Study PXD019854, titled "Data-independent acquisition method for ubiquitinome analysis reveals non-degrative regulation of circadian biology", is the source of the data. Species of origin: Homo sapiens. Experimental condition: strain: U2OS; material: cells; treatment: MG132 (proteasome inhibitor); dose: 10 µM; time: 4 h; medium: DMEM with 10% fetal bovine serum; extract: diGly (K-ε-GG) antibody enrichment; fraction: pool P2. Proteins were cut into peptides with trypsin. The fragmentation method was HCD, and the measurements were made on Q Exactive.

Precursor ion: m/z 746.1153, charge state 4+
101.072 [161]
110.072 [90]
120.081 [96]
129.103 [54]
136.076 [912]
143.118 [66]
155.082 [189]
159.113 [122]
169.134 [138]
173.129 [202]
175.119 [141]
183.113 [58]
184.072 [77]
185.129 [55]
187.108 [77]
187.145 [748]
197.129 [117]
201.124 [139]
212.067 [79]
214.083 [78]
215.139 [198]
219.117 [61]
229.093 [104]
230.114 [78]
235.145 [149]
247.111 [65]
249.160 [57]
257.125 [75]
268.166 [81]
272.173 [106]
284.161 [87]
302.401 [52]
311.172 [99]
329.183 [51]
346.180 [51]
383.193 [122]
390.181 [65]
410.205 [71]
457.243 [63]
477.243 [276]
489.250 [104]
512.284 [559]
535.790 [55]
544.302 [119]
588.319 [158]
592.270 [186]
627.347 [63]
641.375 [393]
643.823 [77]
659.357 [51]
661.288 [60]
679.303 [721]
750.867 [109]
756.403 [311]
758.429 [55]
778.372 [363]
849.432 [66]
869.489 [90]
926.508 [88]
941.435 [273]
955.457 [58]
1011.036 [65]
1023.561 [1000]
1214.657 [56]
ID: NNPAHK(gg)YYLAVDPVSGSLYVSDTNSR [highly likely]
Mods: a diglycine remnant of ubiquitin on K6 | Elemental formula: C130H197N37O44 | Calculated monoisotopic mass: 2980.4315 Da | Mass error: +0.2 ppm | Intensity explained: 35% | Backbone bonds with an ion: 9 of 25 | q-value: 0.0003 | Residues whose order the peaks leave open: P3-A10, V11-D12, P13-L18, T23-S25
Interpreted peaks: 110.072 (Imm-H), 136.076 (Imm-Y), 175.119 (y1+), 212.067 (b2-NH3+), 229.093 (b2+), 284.161 (int(PVS)), 383.193 (int(AVDP)), 477.243 (y4+), 592.270 (y5+), 643.823 (b10++), 661.288 (y6-H2O+), 679.303 (y6+), 750.867 (b12++), 778.372 (y7+), 941.435 (y8+), 955.457 (b17-H2O++)